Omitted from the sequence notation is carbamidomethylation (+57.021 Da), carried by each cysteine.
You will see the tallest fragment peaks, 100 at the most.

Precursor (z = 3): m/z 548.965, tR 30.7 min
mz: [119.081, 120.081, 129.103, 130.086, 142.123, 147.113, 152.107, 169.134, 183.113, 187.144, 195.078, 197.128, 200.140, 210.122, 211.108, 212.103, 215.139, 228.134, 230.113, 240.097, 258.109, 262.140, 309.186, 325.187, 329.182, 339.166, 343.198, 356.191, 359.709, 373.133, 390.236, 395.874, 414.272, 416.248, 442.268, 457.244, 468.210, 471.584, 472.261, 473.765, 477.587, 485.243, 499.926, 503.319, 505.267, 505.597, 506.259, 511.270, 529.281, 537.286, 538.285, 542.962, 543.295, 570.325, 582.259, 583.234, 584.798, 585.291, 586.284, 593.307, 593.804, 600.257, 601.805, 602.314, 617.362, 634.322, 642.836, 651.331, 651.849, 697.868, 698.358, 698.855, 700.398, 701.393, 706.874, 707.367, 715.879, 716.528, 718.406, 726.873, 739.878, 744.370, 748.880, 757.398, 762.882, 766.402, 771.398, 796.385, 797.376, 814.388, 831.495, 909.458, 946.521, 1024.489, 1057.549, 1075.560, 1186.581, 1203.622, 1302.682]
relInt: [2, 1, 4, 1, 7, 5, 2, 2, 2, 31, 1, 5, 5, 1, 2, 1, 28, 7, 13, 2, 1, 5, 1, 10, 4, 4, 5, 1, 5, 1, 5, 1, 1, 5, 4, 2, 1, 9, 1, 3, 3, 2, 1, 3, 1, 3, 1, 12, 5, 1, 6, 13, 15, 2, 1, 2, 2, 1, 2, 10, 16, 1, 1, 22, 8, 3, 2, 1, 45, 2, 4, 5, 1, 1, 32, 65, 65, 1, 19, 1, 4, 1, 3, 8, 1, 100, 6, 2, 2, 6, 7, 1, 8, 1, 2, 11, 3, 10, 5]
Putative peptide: ITQVQEDITNLKDK
Confidence in the match: high
Other contenders: none found
Mods: none | Cleavages seen: 13 of 13 | Precursor neutral mass: 1643.873 Da
Explained peaks:
129.103	y1-H2O
130.086	y1-NH3
147.113	y1
187.144	a2
197.128	b2-H2O
200.140	int(QV-CO)
212.103	int(TQ-H2O)
215.139	b2
228.134	int(QV)
230.113	int(TQ)
240.097	int(QE-H2O)
258.109	int(QE)
262.140	y2
309.186	y5 2+
325.187	b3-H2O
329.182	int(TQV)
343.198	b3
356.191	int(QVQ)
359.709	y6 2+
373.133	int(QED)
390.236	y3
414.272	a4
416.248	y7 2+
442.268	b4
457.244	int(TQVQ)
473.765	y8 2+
477.587	y12 3+
503.319	y4
511.270	y13 3+
529.281	y9-H2O 2+
538.285	y9 2+
542.962	prec-H2O 3+
543.295	prec-NH3 3+
570.325	b5
593.307	y10-H2O 2+
593.804	y10-NH3 2+
602.314	y10 2+
617.362	y5
651.849	y11 2+
700.398	y6-H2O
706.874	y12-H2O 2+
707.367	y12-NH3 2+
715.879	y12 2+
718.406	y6
757.398	y13-H2O 2+
766.402	y13 2+
796.385	b7-H2O
814.388	b7
831.495	y7
946.521	y8
1057.549	y9-H2O
1075.560	y9
1203.622	y10
1302.682	y11

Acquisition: Sample conditions: run type: standard. The peptide ions were fragmented by HCD. These are synthetic peptides, not a digest.